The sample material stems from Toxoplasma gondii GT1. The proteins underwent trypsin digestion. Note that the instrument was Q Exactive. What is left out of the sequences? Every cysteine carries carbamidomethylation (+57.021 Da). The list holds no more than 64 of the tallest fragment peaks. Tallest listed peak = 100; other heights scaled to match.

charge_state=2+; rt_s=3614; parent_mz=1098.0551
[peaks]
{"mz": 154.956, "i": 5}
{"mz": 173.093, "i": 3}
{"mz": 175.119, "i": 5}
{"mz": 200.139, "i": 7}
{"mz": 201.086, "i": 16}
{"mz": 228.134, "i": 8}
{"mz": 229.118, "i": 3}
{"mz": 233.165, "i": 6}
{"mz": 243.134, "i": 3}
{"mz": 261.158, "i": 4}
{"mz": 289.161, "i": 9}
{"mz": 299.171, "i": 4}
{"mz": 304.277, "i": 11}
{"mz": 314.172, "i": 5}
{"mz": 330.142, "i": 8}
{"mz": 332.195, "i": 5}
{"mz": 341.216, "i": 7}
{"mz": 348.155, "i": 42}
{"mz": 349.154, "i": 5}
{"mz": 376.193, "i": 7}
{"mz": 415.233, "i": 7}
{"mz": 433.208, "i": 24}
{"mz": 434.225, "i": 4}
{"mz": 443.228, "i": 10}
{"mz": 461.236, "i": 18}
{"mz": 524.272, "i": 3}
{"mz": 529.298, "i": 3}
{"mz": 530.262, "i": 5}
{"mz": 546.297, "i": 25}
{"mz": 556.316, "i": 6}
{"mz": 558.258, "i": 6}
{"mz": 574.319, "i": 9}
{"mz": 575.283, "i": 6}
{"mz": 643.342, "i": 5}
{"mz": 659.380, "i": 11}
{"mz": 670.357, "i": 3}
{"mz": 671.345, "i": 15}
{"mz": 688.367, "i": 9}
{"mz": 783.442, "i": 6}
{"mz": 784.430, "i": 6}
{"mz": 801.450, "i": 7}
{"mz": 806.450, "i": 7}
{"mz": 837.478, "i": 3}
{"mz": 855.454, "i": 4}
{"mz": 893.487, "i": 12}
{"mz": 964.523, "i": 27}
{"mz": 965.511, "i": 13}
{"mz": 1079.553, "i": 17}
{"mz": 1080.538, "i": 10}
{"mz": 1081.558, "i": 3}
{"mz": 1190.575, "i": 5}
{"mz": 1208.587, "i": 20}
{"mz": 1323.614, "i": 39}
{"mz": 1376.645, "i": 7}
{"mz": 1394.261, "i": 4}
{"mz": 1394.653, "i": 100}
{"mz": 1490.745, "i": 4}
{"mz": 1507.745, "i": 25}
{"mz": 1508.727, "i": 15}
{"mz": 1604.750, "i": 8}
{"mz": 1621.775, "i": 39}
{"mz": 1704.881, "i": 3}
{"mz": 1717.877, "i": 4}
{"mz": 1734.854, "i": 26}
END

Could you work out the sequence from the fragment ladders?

The precursor ion (m/z 1098.0551, charge 2+) has a neutral mass of 2194.096 Da.

y ladder (C-terminus first), start = water + proton (19.018):
y1 175.119: +156.101 = R
y 289.161: +114.042 = tentatively N, or G + G
y 376.193: +87.032 = S
y 433.208: +57.015 = G
y 546.297: +113.089 = L/I
y 659.380: +113.083 = L/I
y 806.450: +147.070 = F
y 893.487: +87.037 = S
y 964.523: +71.036 = A
y 1079.553: +115.030 = D
y 1208.587: +129.034 = E
y 1323.614: +115.027 = D
y 1394.653: +71.039 = A
y 1507.745: +113.092 = L/I
y 1621.775: +114.030 = N
y 1734.854: +113.079 = L/I
From the last y ion to the intact peptide (MH+): 460.25 = a stretch that the mass alone does not identify

The b-ion series, read from the N-terminus, with a start of 1.007 (one proton):
b2 201.086: +200.079 = maybe A + E; order not shown
b3 348.155: +147.069 = F
b4 461.236: +113.081 = L/I
b5 574.319: +113.083 = L/I
b6 688.367: +114.048 = N
b7 801.450: +113.083 = L/I

Partial sequence: <gap 200.079>FLLNLADEDASFLLGS<gap 114.042>R. L = Leu or Ile.

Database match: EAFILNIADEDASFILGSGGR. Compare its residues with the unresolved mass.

- EA: calculated 200.080, observed 200.079
- GG: calculated 114.043, observed 114.042
Calculated mass 2194.091 Da; observed 2194.096 Da.

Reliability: 0.99
Labelled peaks: 173.09 [a2]; 175.12 [y1]; 200.14 [int. LN-CO]; 201.09 [b2]; 228.13 [int. LN]; 233.17 [int. FI-CO]; 261.16 [int. FI]; 289.16 [y3]; 299.17 [int. NIA]; 330.14 [b3-H2O]; 332.20 [int. AFI]; 341.22 [int. ILN]; 348.16 [b3]; 376.19 [y4]; 433.21 [y5]; 443.23 [b4-H2O]; 461.24 [b4]; 546.30 [y6]; 556.32 [b5-H2O]; 574.32 [b5]; 659.38 [y7]; 670.36 [b6-H2O]; 671.35 [b6-NH3]; 688.37 [b6]; 783.44 [b7-H2O]; 784.43 [b7-NH3]; 801.45 [b7]; 806.45 [y8]; 855.45 [b8-NH3]; 893.49 [y9]; 964.52 [y10]; 1079.55 [y11]; 1190.58 [y12-H2O]; 1208.59 [y12]; 1323.61 [y13]; 1376.65 [y14-H2O]; 1394.65 [y14]; 1507.75 [y15]; 1604.75 [y16-NH3]; 1621.78 [y16]; 1734.85 [y17]